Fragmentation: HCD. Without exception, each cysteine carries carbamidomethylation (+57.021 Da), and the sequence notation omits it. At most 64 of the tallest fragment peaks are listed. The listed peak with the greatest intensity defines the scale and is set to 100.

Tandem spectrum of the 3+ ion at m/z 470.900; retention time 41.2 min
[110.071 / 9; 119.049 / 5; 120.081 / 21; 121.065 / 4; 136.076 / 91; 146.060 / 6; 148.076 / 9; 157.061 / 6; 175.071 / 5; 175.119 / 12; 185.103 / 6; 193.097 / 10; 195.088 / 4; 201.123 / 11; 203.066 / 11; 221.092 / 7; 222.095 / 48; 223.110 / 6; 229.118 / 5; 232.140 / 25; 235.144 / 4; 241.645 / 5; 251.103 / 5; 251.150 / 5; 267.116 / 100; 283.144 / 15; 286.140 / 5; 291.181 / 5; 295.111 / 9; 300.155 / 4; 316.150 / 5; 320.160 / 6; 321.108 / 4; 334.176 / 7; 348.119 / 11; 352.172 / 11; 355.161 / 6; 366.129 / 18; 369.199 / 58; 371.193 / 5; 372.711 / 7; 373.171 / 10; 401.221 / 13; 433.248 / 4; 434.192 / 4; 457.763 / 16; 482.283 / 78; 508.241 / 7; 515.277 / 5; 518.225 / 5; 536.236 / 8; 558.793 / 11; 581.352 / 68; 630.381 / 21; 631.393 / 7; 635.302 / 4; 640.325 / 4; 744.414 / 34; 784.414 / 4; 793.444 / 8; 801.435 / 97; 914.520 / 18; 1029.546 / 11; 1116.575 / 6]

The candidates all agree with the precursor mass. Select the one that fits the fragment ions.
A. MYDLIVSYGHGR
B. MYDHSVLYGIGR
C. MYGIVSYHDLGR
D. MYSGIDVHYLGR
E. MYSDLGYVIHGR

E fits best. The counts of b and y ions that match are 8 for A, 6 for B, 6 for C, 10 for D and 20 for E.

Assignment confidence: 0.99
Assigned peaks:
* 110.071 = imm. H
* 136.076 = imm. Y
* 175.071 = SD-CO internal
* 175.119 = y1
* 185.103 = y3^2
* 193.097 = GY-CO internal
* 195.088 = HG internal
* 201.123 = DL-CO internal
* 203.066 = SD internal
* 221.092 = GY internal
* 223.110 = YS-CO internal
* 229.118 = DL internal
* 232.140 = y2
* 241.645 = y4^2
* 251.103 = YS internal
* 251.150 = IH internal
* 267.116 = a2
* 286.140 = DLG internal
* 291.181 = y5^2
* 295.111 = b2
* 316.150 = SDL internal
* 320.160 = GYV internal
* 334.176 = LGY internal
* 348.119 = YSD-H2O internal
* 352.172 = y3-NH3
* 366.129 = YSD internal
* 369.199 = y3
* 372.711 = y6^2
* 373.171 = SDLG internal
* 401.221 = y7^2
* 457.763 = y8^2
* 482.283 = y4
* 515.277 = y9^2
* 558.793 = y10^2
* 581.352 = y5
* 640.325 = y11^2
* 744.414 = y6
* 784.414 = y7-NH3
* 801.435 = y7
* 914.520 = y8
* 1029.546 = y9
* 1116.575 = y10